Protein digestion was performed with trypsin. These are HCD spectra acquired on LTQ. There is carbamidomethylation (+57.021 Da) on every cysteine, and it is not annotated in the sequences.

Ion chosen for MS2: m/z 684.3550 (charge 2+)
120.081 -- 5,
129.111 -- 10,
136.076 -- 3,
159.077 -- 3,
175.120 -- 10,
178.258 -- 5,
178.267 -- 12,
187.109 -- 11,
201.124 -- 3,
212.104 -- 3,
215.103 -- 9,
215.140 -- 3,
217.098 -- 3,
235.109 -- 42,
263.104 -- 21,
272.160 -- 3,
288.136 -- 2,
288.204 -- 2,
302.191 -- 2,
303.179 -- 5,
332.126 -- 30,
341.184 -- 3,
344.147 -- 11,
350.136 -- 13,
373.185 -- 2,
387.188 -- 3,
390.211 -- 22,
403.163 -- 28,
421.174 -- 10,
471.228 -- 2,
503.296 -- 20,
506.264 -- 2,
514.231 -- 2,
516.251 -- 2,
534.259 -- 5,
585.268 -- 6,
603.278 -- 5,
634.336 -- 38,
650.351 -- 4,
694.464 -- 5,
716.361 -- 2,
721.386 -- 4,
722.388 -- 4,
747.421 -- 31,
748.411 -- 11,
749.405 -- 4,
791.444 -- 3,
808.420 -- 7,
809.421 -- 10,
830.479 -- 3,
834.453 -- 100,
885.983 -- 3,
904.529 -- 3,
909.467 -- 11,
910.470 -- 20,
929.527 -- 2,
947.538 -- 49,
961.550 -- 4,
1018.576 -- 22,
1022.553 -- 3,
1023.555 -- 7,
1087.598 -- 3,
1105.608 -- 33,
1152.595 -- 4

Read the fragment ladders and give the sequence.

The precursor ion (m/z 684.3550, charge 2+) has a neutral mass of 1366.695 Da.

y series, reading in from the C-terminus, initial value water plus a proton (19.018):
y1 175.120: +156.102 = R
y2 303.179: +128.059 = Q
y3 390.211: +87.032 = S
y4 503.296: +113.085 = L/I
y5 634.336: +131.040 = M
y6 747.421: +113.085 = L/I
y7 834.453: +87.032 = S
y8 947.538: +113.085 = L/I
y9 1018.576: +71.038 = A
y10 1105.608: +87.032 = S
Final y -> MH+: 262.09 = a gap that may be D + F, or M + M (this step gives no order)

The b-ion series, read from the N-terminus, with a start of 1.007 (one proton):
b2 263.104: +262.097 = a gap that may be D + F, or M + M (this step gives no order)
b3 350.136: +87.032 = S
b4 421.174: +71.038 = A
b5 534.259: +113.085 = L/I

Reading, N- to C-terminus: [gap 262.097]SALSLMLSQR (unresolved stretches are given as masses). L = Leu or Ile.

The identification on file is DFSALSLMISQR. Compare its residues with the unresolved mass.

DF accounts for the 262.097 gap (calc. 262.095).
The whole peptide comes to 1366.691 Da, against 1366.695 measured.

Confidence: firm, 99%
Ions assigned: Imm-F at 120.081 | int(SA) at 159.077 | y(1) at 175.120 | int(LS) at 201.124 | a(2) at 235.109 | b(2) at 263.104 | int(SAL) at 272.160 | y(2) at 303.179 | b(3)-H2O at 332.126 | b(3) at 350.136 | y(3)-NH3 at 373.185 | y(3) at 390.211 | b(4)-H2O at 403.163 | b(4) at 421.174 | y(4) at 503.296 | a(5) at 506.264 | b(5)-H2O at 516.251 | b(5) at 534.259 | b(6)-H2O at 603.278 | y(5) at 634.336 | b(7)-H2O at 716.361 | y(6) at 747.421 | y(7) at 834.453 | y(8)-H2O at 929.527 | y(8) at 947.538 | y(9) at 1018.576 | y(10)-H2O at 1087.598 | y(10) at 1105.608
Likely also present: DVEITSASTTSVR/2 at m/z 683.35, with b(2) at 215.103 | b(3) at 344.147 | y(6) at 650.351 | y(7) at 721.386 | y(8) at 808.420 | y(9) at 909.467 | y(10) at 1022.553